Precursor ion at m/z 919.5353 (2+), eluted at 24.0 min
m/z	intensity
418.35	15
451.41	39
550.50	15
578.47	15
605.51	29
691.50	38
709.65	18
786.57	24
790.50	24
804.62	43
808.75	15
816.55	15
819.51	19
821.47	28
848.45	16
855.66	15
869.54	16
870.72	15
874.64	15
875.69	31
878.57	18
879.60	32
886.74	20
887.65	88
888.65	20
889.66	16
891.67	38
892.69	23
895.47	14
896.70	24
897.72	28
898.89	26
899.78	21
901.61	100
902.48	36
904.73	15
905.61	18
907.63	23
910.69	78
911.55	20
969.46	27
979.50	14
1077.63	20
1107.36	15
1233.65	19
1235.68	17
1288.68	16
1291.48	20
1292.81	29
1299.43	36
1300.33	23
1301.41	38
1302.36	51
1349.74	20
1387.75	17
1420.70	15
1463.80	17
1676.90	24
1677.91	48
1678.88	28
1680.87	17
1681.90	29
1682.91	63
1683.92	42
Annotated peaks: 451.41 (y1 +K[TMTpro]) | 550.50 (y2 +V) | 816.55 (y4 +HE) | 1077.63 (y6 +NF) | 1420.70 (y9 +ETI) | 418.35 (b1 +[TMTpro]-I) | 875.69 (b5) | 1288.68 (b8 +FHE) | 1387.75 (b9 +V) | 910.69 (precursor-H2O++)
Interpretation: [TMTpro]-IETINFHEVK[TMTpro], highly likely
Mods: a TMTpro tag on the N-terminus and a TMTpro tag on K10
Formula: C72[13C]14H138N16[15N]4O23
Error: -1.9 ppm
Share of listed intensity explained: 15%
From protein: Cleavage and polyadenylation specificity factor subunit 3 (CPSF3, Q9UKF6)
Position in protein: 135-144
Protein's organism: Homo sapiens
Measured neutral mass: 1837.056 Da
Residues the ladder does not order: E2-I4, H7-E8

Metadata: organism=Homo sapiens. Experimental condition: strain: HEK293T; material: cultured cells; extract: AHA-labelled newly synthesized proteins, streptavidin enrichment. Cleaved with trypsin. The peptide ions were fragmented by CID; the mass spectrometer was Orbitrap Fusion Lumos. Fragment m/z values are accurate only to about 0.5.